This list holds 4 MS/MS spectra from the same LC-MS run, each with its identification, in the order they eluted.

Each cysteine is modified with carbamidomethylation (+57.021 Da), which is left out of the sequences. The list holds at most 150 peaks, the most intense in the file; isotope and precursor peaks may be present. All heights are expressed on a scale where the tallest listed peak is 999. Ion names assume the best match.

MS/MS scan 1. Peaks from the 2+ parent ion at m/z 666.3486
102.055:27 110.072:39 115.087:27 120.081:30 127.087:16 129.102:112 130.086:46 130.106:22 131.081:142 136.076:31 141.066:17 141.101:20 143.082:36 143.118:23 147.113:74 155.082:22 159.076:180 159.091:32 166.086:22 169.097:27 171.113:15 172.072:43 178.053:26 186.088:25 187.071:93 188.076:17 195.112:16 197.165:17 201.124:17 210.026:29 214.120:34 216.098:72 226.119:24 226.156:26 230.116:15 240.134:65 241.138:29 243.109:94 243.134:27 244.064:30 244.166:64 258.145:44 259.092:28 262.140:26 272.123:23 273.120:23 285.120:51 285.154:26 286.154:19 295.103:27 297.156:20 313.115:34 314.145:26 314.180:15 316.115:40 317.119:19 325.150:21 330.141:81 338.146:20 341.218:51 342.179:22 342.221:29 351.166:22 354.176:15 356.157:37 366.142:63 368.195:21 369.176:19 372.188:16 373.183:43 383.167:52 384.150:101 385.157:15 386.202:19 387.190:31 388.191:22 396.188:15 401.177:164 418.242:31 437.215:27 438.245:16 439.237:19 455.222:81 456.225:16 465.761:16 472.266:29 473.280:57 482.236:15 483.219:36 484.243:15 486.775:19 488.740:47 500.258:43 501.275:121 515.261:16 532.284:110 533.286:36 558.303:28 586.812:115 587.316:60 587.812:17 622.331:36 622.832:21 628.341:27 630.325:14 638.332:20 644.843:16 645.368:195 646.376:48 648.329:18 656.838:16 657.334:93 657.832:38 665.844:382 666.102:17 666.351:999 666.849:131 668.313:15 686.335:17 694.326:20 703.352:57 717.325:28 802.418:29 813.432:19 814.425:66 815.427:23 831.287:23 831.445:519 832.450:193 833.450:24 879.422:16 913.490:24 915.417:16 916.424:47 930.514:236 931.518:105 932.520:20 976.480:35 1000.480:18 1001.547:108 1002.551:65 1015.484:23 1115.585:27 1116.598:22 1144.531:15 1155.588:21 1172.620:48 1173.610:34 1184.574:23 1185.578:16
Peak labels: 147.11 y1 +K, 262.14 y2 +D, 418.24 y3 +R, 532.28 y4 +N, 645.37 y5 +L, 831.45 y6 +W, 930.51 y7 +V, 465.76 y7++, 1001.55 y8 +A, 501.28 y8++, 1115.59 y9 +N, 558.30 y9++, 1172.62 y10 +G, 586.81 y10++, 622.33 y11++ +A, 159.08 b2 +SA, 216.10 b3 +G, 330.14 b4 +N, 401.18 b5 +A, 1184.57 b11, 129.10 y1-H2O, 130.09 y1-NH3, 515.26 y4-NH3, 628.34 y5-NH3, 813.43 y6-H2O, 814.43 y6-NH3, 913.49 y7-NH3, 1155.59 y10-NH3, 141.07 b2-H2O, 313.12 b4-NH3, 383.17 b5-H2O, 384.15 b5-NH3, 482.24 b6-H2O, 483.22 b6-NH3, 668.31 b7-H2O, 131.08 a2, 373.18 a5, 656.84 parent-H2O++, 657.33 parent-NH3++, 665.84 parent++, 143.12 int. AV-CO, 171.11 int. AV, 172.07 int. GN, 186.09 int. NA, 243.11 int. AGN, 285.15 int. NAV, 286.15 int. VW, 314.15 int. AGNA, 342.18 int. GNAV, 159.09 immonium W, 130.11 y1-H2O isotope, 385.16 b5-NH3 isotope, 533.29 y4 isotope, 587.32 y10++ isotope, 587.81 y10++ 2nd isotope, 622.83 y11++ isotope, 646.38 y5 isotope, 657.83 parent-NH3++ isotope, 666.35 parent++ isotope, 666.85 parent++ 2nd isotope, 815.43 y6-NH3 isotope, 832.45 y6 isotope, 833.45 y6 2nd isotope, 931.52 y7 isotope, 932.52 y7 2nd isotope, 1002.55 y8 isotope, 1116.60 y9 isotope, 1185.58 b11 isotope
Leading candidate: SAGNAVWLNRDK selected as M+1, very high
Modified residues: none; Share of listed intensity explained: 71%; From protein: Tyrosine--tRNA ligase, mitochondrial (YARS2, Q9Y2Z4); Protein's organism: Homo sapiens; Precursor neutral mass: 1330.683 Da (M+1 peak); Residues whose order the peaks leave open: none

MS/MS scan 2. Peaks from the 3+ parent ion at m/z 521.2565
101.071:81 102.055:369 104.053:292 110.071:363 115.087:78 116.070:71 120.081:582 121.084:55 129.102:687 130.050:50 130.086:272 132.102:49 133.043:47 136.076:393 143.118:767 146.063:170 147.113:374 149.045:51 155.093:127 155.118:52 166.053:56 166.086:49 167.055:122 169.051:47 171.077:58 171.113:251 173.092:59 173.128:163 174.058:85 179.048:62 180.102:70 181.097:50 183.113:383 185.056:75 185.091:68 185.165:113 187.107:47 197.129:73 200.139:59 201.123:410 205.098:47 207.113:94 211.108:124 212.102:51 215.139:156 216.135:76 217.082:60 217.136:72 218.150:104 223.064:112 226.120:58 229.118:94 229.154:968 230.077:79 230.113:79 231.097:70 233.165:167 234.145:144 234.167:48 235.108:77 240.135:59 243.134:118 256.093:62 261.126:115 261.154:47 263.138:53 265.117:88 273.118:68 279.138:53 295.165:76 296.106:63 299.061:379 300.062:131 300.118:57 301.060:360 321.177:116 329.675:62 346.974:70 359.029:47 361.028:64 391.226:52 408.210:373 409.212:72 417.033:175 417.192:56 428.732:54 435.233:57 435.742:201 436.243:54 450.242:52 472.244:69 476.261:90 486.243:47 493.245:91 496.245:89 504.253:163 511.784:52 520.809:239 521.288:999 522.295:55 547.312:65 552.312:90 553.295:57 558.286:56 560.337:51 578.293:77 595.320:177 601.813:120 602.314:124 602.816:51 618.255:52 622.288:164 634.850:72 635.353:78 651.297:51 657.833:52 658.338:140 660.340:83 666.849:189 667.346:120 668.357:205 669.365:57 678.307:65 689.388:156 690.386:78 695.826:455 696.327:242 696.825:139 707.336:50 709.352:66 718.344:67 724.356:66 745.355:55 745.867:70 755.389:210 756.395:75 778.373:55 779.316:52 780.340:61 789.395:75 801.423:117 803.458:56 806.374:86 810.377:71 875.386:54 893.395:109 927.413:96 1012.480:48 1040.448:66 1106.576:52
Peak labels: 147.11 y1 +K, 234.15 y2 +S, 321.18 y3 +S, 408.21 y4 +S, 261.15 y5++ +I, 668.36 y6 +F, 755.39 y7 +S, 472.24 y9++ +ST, 695.83 y12++ +MRC, 745.36 y13++ +V, 171.11 b2 +AV, 806.37 b7, 893.40 b8 +S, 1040.45 b9 +F, 129.10 y1-H2O, 130.09 y1-NH3, 216.14 y2-H2O, 875.39 b8-H2O, 143.12 a2, 778.37 a7, 104.05 immonium M, 120.08 immonium F, 133.04 immonium C(cam), 121.08 immonium F isotope, 409.21 y4 isotope, 669.37 y6 isotope, 696.33 y12++ isotope, 696.83 y12++ 2nd isotope, 756.40 y7 isotope
Leading candidate: AVMRCSTSFISSSK selected as M+1, very high
Modified residues: only the fixed ones; Share of listed intensity explained: 30%; From protein: E3 ubiquitin-protein ligase UBR1 (UBR1, Q8IWV7); Protein's organism: Homo sapiens; Precursor neutral mass: 1560.748 Da (M+1 peak); Residues whose order the peaks leave open: M3-C5, S6-T7

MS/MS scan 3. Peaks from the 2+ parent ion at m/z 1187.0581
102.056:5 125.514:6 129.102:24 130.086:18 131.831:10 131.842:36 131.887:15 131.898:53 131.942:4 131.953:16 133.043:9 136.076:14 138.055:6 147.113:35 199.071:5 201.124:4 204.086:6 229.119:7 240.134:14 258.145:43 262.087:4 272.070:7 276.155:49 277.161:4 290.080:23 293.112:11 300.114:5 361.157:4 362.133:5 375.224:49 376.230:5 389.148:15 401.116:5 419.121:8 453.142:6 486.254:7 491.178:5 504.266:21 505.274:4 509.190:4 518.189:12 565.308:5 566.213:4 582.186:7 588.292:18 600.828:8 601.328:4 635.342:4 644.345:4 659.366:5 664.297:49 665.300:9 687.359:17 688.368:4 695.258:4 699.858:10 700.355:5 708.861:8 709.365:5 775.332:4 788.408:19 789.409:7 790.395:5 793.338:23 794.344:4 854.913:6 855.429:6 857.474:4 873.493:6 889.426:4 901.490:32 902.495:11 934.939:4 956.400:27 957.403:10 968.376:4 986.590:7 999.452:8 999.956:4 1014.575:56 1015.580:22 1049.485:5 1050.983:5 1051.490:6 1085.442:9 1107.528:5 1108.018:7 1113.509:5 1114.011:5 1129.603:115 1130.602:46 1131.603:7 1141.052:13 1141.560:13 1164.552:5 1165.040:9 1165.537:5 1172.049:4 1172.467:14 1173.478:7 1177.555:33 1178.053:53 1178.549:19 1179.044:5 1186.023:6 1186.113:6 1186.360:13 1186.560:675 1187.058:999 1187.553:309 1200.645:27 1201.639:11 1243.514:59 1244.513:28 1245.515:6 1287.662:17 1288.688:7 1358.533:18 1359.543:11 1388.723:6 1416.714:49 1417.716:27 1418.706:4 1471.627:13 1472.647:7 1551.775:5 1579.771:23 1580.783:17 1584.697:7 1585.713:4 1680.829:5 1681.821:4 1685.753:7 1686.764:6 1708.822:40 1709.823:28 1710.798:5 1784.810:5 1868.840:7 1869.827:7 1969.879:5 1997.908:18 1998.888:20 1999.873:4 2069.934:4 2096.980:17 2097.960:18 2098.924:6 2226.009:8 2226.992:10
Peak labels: 147.11 y1 +K, 276.16 y2 +E, 375.22 y3 +V, 504.27 y4 +E, 664.30 y5 +C, 793.34 y6 +E, 956.40 y7 +Y, 1085.44 y8 +E, 1172.47 y9 +S, 1243.51 y10 +A, 1358.53 y11 +D, 1471.63 y12 +L, 1584.70 y13 +L, 1685.75 y14 +T, 1784.81 y15 +V, 1050.98 y17++ +CR, 1107.53 y18++ +I, 588.29 b5, 687.36 b6 +V, 788.41 b7 +T, 901.49 b8 +L, 1014.58 b9 +L, 1129.60 b10 +D, 565.31 b10++, 1200.65 b11 +A, 600.83 b11++, 1287.66 b12 +S, 644.35 b12++, 1416.71 b13 +E, 708.86 b13++, 1579.77 b14 +Y, 790.40 b14++, 1708.82 b15 +E, 854.91 b15++, 1868.84 b16 +C, 934.94 b16++, 1997.91 b17 +E, 999.45 b17++, 2096.98 b18 +V, 2226.01 b19 +E, 1113.51 b19++, 129.10 y1-H2O, 130.09 y1-NH3, 258.15 y2-H2O, 486.25 y4-H2O, 775.33 y6-H2O, 635.34 b12-H2O++, 699.86 b13-H2O++, 659.37 a6, 873.49 a8, 1388.72 a13, 1551.78 a14, 1680.83 a15, 1177.56 parent-H2O++, 1178.05 parent-NH3++, 1186.56 parent++, 201.12 int. VT, 229.12 int. LD, 262.09 int. EC-CO, 272.07 int. EC-H2O, 290.08 int. EC, 293.11 int. EY, 389.15 int. CEV, 401.12 int. ECE-H2O, 419.12 int. ECE, 453.14 int. YEC, 509.19 int. SEYE, 518.19 int. ECEV, 582.19 int. EYEC, 102.06 immonium E, 133.04 immonium C(cam), 136.08 immonium Y, 277.16 y2 isotope, 376.23 y3 isotope, 505.27 y4 isotope, 601.33 b11++ isotope, 665.30 y5 isotope, 688.37 b6 isotope, 700.36 b13-H2O++ isotope, 709.37 b13++ isotope, 789.41 b7 isotope, 794.34 y6 isotope, 902.50 b8 isotope, 957.40 y7 isotope, 999.96 b17++ isotope, 1015.58 b9 isotope, 1051.49 y17++ isotope, 1114.01 b19++ isotope, 1130.60 b10 isotope, 1131.60 b10 2nd isotope, 1173.48 y9 isotope, 1178.55 parent-NH3++ isotope, 1179.04 parent-NH3++ 2nd isotope, 1187.06 parent++ isotope, 1187.55 parent++ 2nd isotope, 1201.64 b11 isotope, 1244.51 y10 isotope, 1245.52 y10 2nd isotope, 1359.54 y11 isotope, 1417.72 b13 isotope, 1580.78 b14 isotope, 1585.71 y13 isotope, 1681.82 a15 isotope, 1686.76 y14 isotope, 1709.82 b15 isotope
Leading candidate: SAICRVTLLDASEYECEVEK selected as M+1, very high
Modified residues: only the fixed ones; Share of listed intensity explained: 90%; From protein: Band 4.1-like protein 1 (EPB41L1, Q9H4G0); Protein's organism: Homo sapiens; Precursor neutral mass: 2372.102 Da (M+1 peak); Residues whose order the peaks leave open: S1-A2, C4-R5

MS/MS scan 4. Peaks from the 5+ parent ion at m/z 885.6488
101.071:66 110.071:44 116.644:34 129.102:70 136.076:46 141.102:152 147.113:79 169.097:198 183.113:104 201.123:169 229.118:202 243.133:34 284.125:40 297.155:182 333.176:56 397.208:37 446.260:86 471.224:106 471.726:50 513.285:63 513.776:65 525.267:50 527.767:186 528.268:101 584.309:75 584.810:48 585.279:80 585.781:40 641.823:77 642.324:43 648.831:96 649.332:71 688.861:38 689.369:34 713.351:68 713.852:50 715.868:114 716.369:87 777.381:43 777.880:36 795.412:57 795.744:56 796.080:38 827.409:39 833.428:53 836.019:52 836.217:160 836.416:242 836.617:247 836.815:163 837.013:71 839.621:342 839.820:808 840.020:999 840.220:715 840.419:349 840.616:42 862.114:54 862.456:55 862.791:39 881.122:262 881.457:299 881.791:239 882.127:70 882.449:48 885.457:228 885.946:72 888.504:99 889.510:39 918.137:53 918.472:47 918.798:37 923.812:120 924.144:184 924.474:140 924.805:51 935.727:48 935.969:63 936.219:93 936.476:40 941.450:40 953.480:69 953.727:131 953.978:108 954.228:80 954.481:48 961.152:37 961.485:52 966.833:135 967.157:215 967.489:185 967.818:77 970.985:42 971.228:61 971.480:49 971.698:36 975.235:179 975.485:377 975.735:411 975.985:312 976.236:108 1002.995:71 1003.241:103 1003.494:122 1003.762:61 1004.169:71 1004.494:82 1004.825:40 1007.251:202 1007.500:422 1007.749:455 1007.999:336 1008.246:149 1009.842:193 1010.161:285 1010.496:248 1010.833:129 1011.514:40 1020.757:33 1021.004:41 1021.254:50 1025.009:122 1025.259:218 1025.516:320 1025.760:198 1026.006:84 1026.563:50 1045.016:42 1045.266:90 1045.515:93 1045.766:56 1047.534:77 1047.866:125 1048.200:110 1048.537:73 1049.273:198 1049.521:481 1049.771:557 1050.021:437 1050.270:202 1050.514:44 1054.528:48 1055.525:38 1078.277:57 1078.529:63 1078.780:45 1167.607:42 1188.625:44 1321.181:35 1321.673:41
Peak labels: 147.11 y1 +K, 333.18 y3 +GE, 446.26 y4 +L, 888.50 y8, 513.29 y9++ +H, 1188.63 y10 +Y, 715.87 y12++ +NQ, 795.41 y20+++, 862.11 y22+++ +SI, 1321.18 y23++ +G, 881.12 y23+++, 923.81 y24+++ +Q, 966.83 y25+++ +E, 1009.84 y26+++ +E, 1047.53 y27+++ +L, 229.12 b2 +LD, 397.21 b4 +PA, 525.27 b5 +Q, 585.28 b11++, 641.82 b12++ +L, 827.41 b15++ +LEE, 129.10 y1-H2O, 201.12 a2, 101.07 immonium Q, 110.07 immonium H, 136.08 immonium Y, 585.78 b11++ isotope, 642.32 b12++ isotope, 716.37 y12++ isotope, 795.74 y20+++ isotope, 796.08 y20+++ 2nd isotope, 881.46 y23+++ isotope, 881.79 y23+++ 2nd isotope, 882.13 y23+++ 3rd isotope, 889.51 y8 isotope, 924.14 y24+++ isotope, 924.47 y24+++ 2nd isotope, 924.81 y24+++ 3rd isotope, 1047.87 y27+++ isotope, 1048.20 y27+++ 2nd isotope, 1048.54 y27+++ 3rd isotope, 1321.67 y23++ isotope
Leading candidate: LDPAQSASRENLLEEQGSIALRQEQIDNQYHSLLELGEK selected as M+2, high
Modified residues: none; Share of listed intensity explained: 20%; From protein: Isoform 3 of Spectrin alpha chain, non-erythrocytic 1 (SPTAN1, Q13813-3); Protein's organism: Homo sapiens; Precursor neutral mass: 4423.208 Da (M+2 peak); Residues whose order the peaks leave open: L1-D2, P3-A4, S6-N11, S18-I19, A20-D27, N28-Q29, S32-E35, G37-E38

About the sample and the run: Sample: Homo sapiens. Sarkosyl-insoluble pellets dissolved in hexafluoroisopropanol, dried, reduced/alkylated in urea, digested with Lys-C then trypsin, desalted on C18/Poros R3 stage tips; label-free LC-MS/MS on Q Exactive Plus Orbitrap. Sample conditions: material: brain; extract: sarkosyl-insoluble fraction; method: label-free LC-MS/MS, Q Exactive Plus. Enzymatic digestion was performed using trypsin. Fragmentation mode: HCD.